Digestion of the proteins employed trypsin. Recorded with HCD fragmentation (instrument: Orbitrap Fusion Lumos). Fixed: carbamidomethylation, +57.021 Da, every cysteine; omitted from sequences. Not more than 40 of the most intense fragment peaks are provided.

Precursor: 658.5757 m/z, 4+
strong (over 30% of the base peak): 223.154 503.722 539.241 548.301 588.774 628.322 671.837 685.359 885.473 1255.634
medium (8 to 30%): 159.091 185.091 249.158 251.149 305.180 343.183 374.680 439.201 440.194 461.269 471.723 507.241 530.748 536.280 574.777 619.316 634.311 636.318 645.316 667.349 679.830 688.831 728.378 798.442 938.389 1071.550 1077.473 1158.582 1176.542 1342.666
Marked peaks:
305.180,y(3) +GTK
461.269,y(5) +GV
548.301,y(6) +S
685.359,y(7) +H
343.183,y(7)++
798.442,y(8) +I
885.473,y(9) +S
1071.550,y(10) +W
536.280,y(10)++
1158.582,y(11) +S
1255.634,y(12) +P
628.322,y(12)++
1342.666,y(13) +S
671.837,y(13)++
728.378,y(14)++ +I
251.149,b(2) +HI
634.311,b(5) +VM(ox)H
374.680,b(6)++ +N
439.201,b(7)++ +E
503.722,b(8)++ +Q(deam)
1077.473,b(9) +A
539.241,b(9)++
1176.542,b(10) +V
588.774,b(10)++
645.316,b(11)++ +I
688.831,b(12)++ +S
667.349,y(7)-H2O
619.316,y(12)-H2O++
679.830,b(12)-H2O++
223.154,a(2)
185.091,int SP
159.091,Imm-W
Rank 1: HIVM(ox)HNEQ(deam)AVISPSWSIHSGVGTK, 85%; else HIVMH(ox)NEQ(deam)AVISPSWSIHSGVGTK, 5%
The peaks do not settle the modification site.
Theoretical neutral mass: 2630.2911 Da; Precursor error: -6.6 ppm; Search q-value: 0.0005; Stretches of unproven order: H1-I2, V3-H5, G20-V21, G22-K24